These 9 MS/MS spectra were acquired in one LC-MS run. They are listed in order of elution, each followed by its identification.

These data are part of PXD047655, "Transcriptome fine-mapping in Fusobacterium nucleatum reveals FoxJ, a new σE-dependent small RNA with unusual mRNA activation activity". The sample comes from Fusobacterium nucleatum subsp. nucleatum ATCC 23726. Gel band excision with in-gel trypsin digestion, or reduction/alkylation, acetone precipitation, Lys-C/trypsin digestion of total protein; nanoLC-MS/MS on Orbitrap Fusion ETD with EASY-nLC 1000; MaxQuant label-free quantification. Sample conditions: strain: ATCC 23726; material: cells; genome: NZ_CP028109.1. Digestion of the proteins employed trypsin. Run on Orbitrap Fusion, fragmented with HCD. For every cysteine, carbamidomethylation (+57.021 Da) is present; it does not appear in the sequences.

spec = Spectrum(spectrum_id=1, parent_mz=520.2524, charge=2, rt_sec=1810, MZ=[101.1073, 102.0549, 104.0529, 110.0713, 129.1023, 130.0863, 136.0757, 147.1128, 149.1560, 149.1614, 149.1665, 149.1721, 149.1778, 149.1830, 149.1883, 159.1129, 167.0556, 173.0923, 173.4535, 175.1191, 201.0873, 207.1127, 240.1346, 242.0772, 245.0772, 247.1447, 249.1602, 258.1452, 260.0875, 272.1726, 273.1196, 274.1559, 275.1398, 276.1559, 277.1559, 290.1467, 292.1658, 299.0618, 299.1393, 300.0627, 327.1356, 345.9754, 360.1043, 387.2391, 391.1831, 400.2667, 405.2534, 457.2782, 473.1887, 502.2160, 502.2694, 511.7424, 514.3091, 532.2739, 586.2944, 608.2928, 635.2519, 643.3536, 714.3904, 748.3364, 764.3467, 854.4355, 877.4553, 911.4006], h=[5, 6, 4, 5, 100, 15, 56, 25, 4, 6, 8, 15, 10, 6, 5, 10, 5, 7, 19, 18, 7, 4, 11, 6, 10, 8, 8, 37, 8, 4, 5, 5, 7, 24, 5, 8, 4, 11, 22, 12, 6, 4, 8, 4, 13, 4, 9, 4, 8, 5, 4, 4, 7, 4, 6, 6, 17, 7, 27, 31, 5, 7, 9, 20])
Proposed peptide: KYLDEDEK
How sure: confident, 99%
Organism: Fusobacterium nucleatum
Annotation: 101.1073 = a1; 102.0549 = imm. E; 129.1023 = y1-H2O; 130.0863 = y1-NH3; 136.0757 = imm. Y; 147.1128 = y1; 258.1452 = y2-H2O; 274.1559 = b2-H2O; 275.1398 = b2-NH3; 276.1559 = y2; 292.1658 = b2; 360.1043 = int. DED; 387.2391 = b3-H2O; 391.1831 = y3; 405.2534 = b3; 473.1887 = int. LDED; 502.2160 = y4-H2O; 502.2694 = b4-H2O; 511.7424 = precursor-NH3^2+; 635.2519 = y5; 748.3364 = y6; 764.3467 = b6; 911.4006 = y7

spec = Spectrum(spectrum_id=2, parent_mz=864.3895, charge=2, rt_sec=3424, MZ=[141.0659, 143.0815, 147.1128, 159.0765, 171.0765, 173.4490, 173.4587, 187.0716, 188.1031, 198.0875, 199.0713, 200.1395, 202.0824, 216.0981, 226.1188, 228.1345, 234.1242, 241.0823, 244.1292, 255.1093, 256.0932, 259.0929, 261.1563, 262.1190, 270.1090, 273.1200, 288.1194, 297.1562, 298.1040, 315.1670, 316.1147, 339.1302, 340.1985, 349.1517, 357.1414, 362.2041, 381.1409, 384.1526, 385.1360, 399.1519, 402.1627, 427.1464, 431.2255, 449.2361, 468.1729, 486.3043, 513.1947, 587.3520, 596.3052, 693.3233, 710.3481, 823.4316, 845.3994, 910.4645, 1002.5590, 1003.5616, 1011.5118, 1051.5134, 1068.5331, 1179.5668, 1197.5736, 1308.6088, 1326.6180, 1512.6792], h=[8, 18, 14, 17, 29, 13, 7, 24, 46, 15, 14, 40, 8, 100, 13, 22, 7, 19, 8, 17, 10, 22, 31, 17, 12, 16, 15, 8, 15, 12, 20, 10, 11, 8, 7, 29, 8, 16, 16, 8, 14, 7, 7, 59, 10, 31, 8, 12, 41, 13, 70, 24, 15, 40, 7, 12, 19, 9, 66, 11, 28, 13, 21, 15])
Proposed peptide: NTGEEEGTSINFSTNK
How sure: confident, 99%
Organism: Fusobacterium nucleatum
Annotation: 141.0659 = int. TG-H2O; 147.1128 = y1; 159.0765 = int. TG; 187.0716 = int. GE; 188.1031 = a2; 198.0875 = b2-H2O; 199.0713 = b2-NH3; 200.1395 = int. IN-CO; 216.0981 = b2; 228.1345 = int. IN; 234.1242 = int. NF-CO; 241.0823 = int. EE-H2O; 244.1292 = y2-NH3; 255.1093 = b3-H2O; 256.0932 = b3-NH3; 259.0929 = int. EE; 261.1563 = y2; 262.1190 = int. NF; 270.1090 = int. TGE-H2O; 273.1200 = b3; 288.1194 = int. TGE; 297.1562 = int. SIN-H2O; 298.1040 = int. GEE-H2O; 315.1670 = int. SIN; 316.1147 = int. GEE; 349.1517 = int. NFS; 362.2041 = y3; 384.1526 = b4-H2O; 385.1360 = b4-NH3; 402.1627 = b4; 431.2255 = y4-H2O; 449.2361 = y4; 513.1947 = b5-H2O; 596.3052 = y5; 693.3233 = y6-NH3; 710.3481 = y6; 823.4316 = y7; 910.4645 = y8; 1011.5118 = y9; 1051.5134 = y10-NH3; 1068.5331 = y10; 1179.5668 = y11-H2O; 1197.5736 = y11; 1308.6088 = y12-H2O; 1326.6180 = y12; 1512.6792 = y14

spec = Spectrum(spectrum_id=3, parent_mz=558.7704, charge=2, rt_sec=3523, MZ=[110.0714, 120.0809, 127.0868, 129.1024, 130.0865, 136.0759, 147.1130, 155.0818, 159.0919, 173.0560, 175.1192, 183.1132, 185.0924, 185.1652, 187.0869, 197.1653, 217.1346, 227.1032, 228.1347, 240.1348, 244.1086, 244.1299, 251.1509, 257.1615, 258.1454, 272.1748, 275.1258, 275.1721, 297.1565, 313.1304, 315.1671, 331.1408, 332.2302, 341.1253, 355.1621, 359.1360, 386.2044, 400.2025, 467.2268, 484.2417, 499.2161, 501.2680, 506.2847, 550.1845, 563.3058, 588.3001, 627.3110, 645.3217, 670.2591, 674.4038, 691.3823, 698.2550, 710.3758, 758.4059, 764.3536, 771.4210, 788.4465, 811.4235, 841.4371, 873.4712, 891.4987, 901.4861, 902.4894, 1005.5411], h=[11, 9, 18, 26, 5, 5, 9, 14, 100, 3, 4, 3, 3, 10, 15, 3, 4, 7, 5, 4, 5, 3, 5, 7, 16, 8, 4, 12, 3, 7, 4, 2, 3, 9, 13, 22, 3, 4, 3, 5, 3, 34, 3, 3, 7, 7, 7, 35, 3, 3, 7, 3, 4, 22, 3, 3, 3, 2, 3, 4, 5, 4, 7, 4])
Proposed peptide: DGWIGSPEQK
How sure: confident, 99%
Organism: Fusobacterium nucleatum
Annotation: 129.1024 = y1-H2O; 130.0865 = y1-NH3; 147.1130 = y1; 159.0919 = imm. W; 173.0560 = b2; 185.0924 = int. SP; 227.1032 = int. PE; 244.1086 = int. GW; 257.1615 = y2-H2O; 258.1454 = y2-NH3; 275.1721 = y2; 331.1408 = a3; 341.1253 = b3-H2O; 355.1621 = int. PEQ; 359.1360 = b3; 386.2044 = y3-H2O; 484.2417 = y4-NH3; 501.2680 = y4; 588.3001 = y5; 627.3110 = y6-H2O; 645.3217 = y6; 758.4059 = y7

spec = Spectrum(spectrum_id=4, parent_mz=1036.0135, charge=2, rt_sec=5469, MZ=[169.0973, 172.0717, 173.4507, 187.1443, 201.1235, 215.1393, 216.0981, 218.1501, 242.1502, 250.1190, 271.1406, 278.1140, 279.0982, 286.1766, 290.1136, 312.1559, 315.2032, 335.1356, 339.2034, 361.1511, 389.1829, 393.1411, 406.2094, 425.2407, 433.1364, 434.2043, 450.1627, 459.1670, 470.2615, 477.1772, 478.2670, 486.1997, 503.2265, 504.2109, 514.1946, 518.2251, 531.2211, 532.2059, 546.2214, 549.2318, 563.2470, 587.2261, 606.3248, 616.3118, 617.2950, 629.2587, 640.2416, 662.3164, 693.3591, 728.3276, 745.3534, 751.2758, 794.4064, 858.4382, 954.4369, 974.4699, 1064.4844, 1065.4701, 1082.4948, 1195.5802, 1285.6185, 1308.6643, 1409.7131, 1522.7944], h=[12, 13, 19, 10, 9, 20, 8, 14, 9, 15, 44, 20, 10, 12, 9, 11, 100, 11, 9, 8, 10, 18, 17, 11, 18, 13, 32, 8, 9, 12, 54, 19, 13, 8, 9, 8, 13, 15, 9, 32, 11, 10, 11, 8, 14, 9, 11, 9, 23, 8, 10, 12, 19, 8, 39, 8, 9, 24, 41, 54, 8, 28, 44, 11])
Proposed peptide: VGNYDITLLQCTSQYPAK
How sure: confident, 99%
Organism: Fusobacterium nucleatum
Annotation: 169.0973 = int. PA; 172.0717 = int. GN; 187.1443 = int. IT-CO; 201.1235 = y2-NH3; 215.1393 = int. IT; 216.0981 = int. SQ; 218.1501 = y2; 242.1502 = int. LQ; 250.1190 = int. NY-CO; 271.1406 = b3; 278.1140 = int. NY; 279.0982 = int. YD; 315.2032 = y3; 335.1356 = int. GNY; 389.1829 = int. QYP; 393.1411 = int. NYD; 406.2094 = a4; 434.2043 = b4; 450.1627 = int. GNYD; 477.1772 = int. QCTS; 478.2670 = y4; 503.2265 = int. LQCT; 531.2211 = b5-H2O; 532.2059 = b5-NH3; 549.2318 = b5; 606.3248 = y5; 662.3164 = b6; 693.3591 = y6; 745.3534 = b7-H2O; 794.4064 = y7; 858.4382 = b8-H2O; 954.4369 = y8; 1064.4844 = y9-H2O; 1065.4701 = y9-NH3; 1082.4948 = y9; 1195.5802 = y10; 1308.6643 = y11; 1409.7131 = y12; 1522.7944 = y13

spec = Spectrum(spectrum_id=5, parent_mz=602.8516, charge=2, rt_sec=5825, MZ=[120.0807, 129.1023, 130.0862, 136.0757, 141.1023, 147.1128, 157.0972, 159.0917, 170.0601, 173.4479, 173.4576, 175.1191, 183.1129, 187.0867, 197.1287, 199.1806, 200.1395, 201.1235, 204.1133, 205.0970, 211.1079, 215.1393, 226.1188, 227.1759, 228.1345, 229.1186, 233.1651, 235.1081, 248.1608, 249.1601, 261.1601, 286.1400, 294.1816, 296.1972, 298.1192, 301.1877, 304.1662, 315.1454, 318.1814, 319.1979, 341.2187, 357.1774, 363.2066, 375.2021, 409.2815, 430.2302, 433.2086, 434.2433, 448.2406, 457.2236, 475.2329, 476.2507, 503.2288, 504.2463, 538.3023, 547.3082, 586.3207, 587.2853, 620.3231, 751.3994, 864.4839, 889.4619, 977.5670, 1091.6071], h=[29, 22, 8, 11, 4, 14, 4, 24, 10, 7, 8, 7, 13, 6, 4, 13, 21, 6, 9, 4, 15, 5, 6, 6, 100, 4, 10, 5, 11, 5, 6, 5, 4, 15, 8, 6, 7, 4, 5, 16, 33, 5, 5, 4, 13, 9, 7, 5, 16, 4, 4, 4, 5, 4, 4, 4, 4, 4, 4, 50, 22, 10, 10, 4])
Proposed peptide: INLIFGVEATK
How sure: confident, 99%
Organism: Fusobacterium nucleatum
Annotation: 120.0807 = imm. F; 129.1023 = y1-H2O; 130.0862 = y1-NH3; 147.1128 = y1; 157.0972 = int. GV; 199.1806 = int. LI-CO; 200.1395 = a2; 201.1235 = int. VE-CO; 205.0970 = int. FG; 211.1079 = b2-NH3; 227.1759 = int. LI; 228.1345 = b2; 229.1186 = int. VE; 233.1651 = int. IF-CO; 248.1608 = y2; 261.1601 = int. IF; 286.1400 = int. GVE; 301.1877 = y3-H2O; 304.1662 = int. FGV; 318.1814 = int. IFG; 319.1979 = y3; 341.2187 = b3; 357.1774 = int. GVEA; 430.2302 = y4-H2O; 433.2086 = int. FGVE; 448.2406 = y4; 547.3082 = y5; 586.3207 = y6-H2O; 751.3994 = y7; 864.4839 = y8; 977.5670 = y9; 1091.6071 = y10

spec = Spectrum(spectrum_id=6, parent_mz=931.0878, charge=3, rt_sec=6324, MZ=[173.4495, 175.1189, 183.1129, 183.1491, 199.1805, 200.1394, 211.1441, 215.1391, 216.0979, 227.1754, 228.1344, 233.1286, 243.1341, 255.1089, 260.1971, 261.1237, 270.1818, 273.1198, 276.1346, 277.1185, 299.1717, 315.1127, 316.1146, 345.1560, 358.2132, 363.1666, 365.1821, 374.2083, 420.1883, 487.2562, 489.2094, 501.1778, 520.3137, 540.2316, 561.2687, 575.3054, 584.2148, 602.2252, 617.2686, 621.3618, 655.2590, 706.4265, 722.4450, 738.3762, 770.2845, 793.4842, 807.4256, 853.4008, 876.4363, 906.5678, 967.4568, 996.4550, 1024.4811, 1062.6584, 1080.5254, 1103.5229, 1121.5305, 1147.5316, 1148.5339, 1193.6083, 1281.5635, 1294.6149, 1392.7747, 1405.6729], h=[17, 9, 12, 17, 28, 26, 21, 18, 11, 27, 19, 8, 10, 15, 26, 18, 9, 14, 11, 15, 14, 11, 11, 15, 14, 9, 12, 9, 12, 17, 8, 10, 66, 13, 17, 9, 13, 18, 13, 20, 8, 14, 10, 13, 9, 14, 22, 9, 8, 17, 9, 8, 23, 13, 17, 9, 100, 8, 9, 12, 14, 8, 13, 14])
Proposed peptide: GSQFSQPLFEFNGACPGCGETPYLK
How sure: fairly confident, 90%
Organism: Fusobacterium nucleatum
Annotation: 255.1089 = b3-H2O; 260.1971 = y2; 273.1198 = b3; 315.1127 = int. CPG; 345.1560 = int. SQF-H2O; 358.2132 = int. PLF; 363.1666 = int. SQF; 374.2083 = int. PYL; 420.1883 = b4; 487.2562 = int. PLFE; 489.2094 = b5-H2O; 501.1778 = int. PGCGE; 520.3137 = y4; 561.2687 = y10^2+; 602.2252 = int. PGCGET; 617.2686 = b6-H2O; 621.3618 = y5; 807.4256 = y7; 967.4568 = y8; 1024.4811 = y9; 1103.5229 = b10-H2O; 1121.5305 = b10; 1281.5635 = y11
Probably co-isolated: QVATATNDGVIATTFILK/2 at m/z 932.01, with 228.1344 = b2; 299.1717 = b3; 722.4450 = y6; 793.4842 = y7; 906.5678 = y8; 1062.6584 = y10; 1392.7747 = y13

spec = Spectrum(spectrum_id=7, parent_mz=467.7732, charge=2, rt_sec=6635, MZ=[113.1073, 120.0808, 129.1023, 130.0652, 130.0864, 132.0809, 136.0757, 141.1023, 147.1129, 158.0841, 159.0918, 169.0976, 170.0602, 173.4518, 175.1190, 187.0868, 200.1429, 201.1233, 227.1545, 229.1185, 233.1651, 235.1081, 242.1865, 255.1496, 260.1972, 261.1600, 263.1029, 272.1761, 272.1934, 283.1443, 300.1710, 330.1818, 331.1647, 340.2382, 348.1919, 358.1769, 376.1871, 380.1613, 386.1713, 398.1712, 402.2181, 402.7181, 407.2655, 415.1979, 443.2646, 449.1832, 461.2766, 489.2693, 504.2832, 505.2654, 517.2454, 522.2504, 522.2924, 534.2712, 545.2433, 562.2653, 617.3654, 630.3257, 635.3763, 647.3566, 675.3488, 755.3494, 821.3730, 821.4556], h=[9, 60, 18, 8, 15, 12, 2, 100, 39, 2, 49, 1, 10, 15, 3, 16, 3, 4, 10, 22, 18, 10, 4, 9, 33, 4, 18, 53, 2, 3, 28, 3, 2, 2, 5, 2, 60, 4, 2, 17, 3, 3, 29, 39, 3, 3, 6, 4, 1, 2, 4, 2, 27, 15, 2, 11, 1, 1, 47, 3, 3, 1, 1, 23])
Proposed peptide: IWLDFIK
How sure: fairly confident, 90%
Annotation: 120.0808 = imm. F; 129.1023 = y1-H2O; 130.0864 = y1-NH3; 147.1129 = y1; 159.0918 = imm. W; 201.1233 = int. LD-CO; 229.1185 = int. LD; 233.1651 = int. FI-CO; 235.1081 = int. DF-CO; 242.1865 = y2-H2O; 260.1972 = y2; 261.1600 = int. FI; 263.1029 = int. DF; 272.1761 = a2; 300.1710 = b2; 376.1871 = int. LDF; 402.7181 = y6-NH3^2+; 407.2655 = y3; 415.1979 = int. WLD; 489.2693 = int. LDFI; 504.2832 = y4-H2O; 505.2654 = y4-NH3; 522.2924 = y4; 562.2653 = int. WLDF; 617.3654 = y5-H2O; 635.3763 = y5; 647.3566 = a5; 675.3488 = b5; 821.4556 = y6

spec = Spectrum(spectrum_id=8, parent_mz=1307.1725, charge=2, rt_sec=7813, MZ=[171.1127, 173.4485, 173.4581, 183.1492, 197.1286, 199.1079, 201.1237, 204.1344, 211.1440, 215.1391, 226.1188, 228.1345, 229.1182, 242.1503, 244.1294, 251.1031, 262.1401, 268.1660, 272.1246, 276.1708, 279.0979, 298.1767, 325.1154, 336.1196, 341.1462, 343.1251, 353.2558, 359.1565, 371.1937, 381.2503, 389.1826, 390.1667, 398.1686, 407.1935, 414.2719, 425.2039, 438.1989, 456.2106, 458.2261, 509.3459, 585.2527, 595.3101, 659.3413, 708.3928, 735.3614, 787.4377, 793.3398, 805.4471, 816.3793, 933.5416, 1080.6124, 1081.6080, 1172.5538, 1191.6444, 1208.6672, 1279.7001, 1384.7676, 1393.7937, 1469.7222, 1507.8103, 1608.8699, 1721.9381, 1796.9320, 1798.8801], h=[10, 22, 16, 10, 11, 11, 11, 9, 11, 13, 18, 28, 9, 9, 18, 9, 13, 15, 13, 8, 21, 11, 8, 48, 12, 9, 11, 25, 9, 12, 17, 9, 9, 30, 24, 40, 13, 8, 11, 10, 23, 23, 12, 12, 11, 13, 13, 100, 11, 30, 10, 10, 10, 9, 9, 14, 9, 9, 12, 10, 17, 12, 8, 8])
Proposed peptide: YDGVSGVDVLTDLAQFKPLGIYDK
How sure: confident, 99%
Organism: Fusobacterium nucleatum
Annotation: 171.1127 = int. LG; 183.1492 = int. PL-CO; 197.1286 = int. LT-H2O; 201.1237 = int. DL-CO; 211.1440 = int. PL; 215.1391 = int. LT; 229.1182 = int. DL; 244.1294 = y2-H2O; 251.1031 = a2; 262.1401 = y2; 268.1660 = int. PLG; 272.1246 = int. DGV; 276.1708 = int. FK; 279.0979 = b2; 336.1196 = b3; 359.1565 = int. DGVS; 371.1937 = int. GVDV; 381.2503 = int. PLGI; 407.1935 = y3-H2O; 425.2039 = y3; 595.3101 = y5; 659.3413 = int. PLGIYD; 708.3928 = y6; 787.4377 = y7-H2O; 793.3398 = b8; 805.4471 = y7; 933.5416 = y8; 1080.6124 = y9; 1081.6080 = y9 M+1; 1191.6444 = y10-NH3; 1208.6672 = y10; 1279.7001 = y11; 1507.8103 = y13; 1608.8699 = y14; 1721.9381 = y15

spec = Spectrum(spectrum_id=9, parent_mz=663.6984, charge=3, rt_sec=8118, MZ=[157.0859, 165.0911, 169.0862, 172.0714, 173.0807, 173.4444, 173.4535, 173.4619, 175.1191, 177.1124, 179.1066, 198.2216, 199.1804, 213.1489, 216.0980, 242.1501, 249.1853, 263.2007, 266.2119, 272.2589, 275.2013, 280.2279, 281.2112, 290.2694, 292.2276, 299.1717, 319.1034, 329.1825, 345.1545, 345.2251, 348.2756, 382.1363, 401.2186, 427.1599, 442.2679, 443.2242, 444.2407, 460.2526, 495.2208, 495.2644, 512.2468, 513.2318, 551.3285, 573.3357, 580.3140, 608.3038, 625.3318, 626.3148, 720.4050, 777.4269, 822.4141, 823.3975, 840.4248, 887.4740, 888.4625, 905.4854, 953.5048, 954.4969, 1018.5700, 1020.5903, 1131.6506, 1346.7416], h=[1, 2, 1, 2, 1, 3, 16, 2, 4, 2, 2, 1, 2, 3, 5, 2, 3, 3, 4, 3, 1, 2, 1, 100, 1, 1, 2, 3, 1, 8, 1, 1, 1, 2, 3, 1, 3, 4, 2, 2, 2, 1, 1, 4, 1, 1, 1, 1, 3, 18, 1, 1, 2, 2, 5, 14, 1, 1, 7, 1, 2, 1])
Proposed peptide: GNSGTILSQIIQGFLDAVR
How sure: confident, 99%
Organism: Fusobacterium nucleatum
Annotation: 172.0714 = b2; 175.1191 = y1; 299.1717 = int. IQG; 329.1825 = int. LSQ; 345.2251 = y3; 442.2679 = int. ILSQ; 443.2242 = y4-NH3; 444.2407 = y8-H2O^2+; 460.2526 = y4; 512.2468 = b6-H2O; 513.2318 = b6-NH3; 573.3357 = y5; 625.3318 = b7-H2O; 626.3148 = b7-NH3; 720.4050 = y6; 777.4269 = y7; 840.4248 = b9-H2O; 887.4740 = y8-H2O; 888.4625 = y8-NH3; 905.4854 = y8; 953.5048 = b10-H2O; 954.4969 = b10-NH3; 1018.5700 = y9; 1131.6506 = y10; 1346.7416 = y12